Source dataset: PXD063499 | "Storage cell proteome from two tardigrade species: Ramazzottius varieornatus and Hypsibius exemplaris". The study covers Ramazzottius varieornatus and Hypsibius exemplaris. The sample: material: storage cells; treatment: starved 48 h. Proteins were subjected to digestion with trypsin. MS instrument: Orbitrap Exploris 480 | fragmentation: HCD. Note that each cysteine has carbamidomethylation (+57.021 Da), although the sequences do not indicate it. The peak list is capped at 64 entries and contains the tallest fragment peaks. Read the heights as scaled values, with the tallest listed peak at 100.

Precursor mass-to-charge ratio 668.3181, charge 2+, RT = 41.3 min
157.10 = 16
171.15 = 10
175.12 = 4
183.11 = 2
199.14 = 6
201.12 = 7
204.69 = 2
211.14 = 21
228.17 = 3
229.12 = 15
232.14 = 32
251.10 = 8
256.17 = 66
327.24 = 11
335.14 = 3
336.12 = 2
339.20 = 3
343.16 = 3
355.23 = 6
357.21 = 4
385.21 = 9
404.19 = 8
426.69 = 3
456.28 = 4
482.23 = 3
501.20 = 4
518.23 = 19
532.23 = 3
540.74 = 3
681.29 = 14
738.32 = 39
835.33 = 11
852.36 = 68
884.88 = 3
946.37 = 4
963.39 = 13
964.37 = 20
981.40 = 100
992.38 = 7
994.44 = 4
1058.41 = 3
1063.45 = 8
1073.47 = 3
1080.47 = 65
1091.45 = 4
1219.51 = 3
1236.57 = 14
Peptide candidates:
1. VGVVENGYNGDGR: 99%
Monoisotopic mass: 1334.6215 Da
Precursor error: +0.1 ppm
Explained intensity: 87%
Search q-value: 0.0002
Protein match: Clathrin light chain (RvY_18109-1, A0A1D1W831)
Position in protein: 40-52
Organism: Ramazzottius varieornatus
Assigned peaks: 157.10 = b2; 171.15 = internal VV-CO; 175.12 = y1; 199.14 = internal VV; 201.12 = internal VE-CO; 228.17 = a3; 229.12 = internal VE; 232.14 = y2; 256.17 = b3; 327.24 = a4; 335.14 = internal NGY; 343.16 = internal VEN; 355.23 = b4; 385.21 = internal GVVE; 404.19 = y4; 501.20 = y5-NH3; 518.23 = y5; 532.23 = y10-NH3 2+; 540.74 = y10 2+; 681.29 = y6; 738.32 = y7; 835.33 = y8-NH3; 852.36 = y8; 963.39 = y9-H2O; 964.37 = y9-NH3; 981.40 = y9; 1063.45 = y10-NH3; 1080.47 = y10; 1236.57 = y12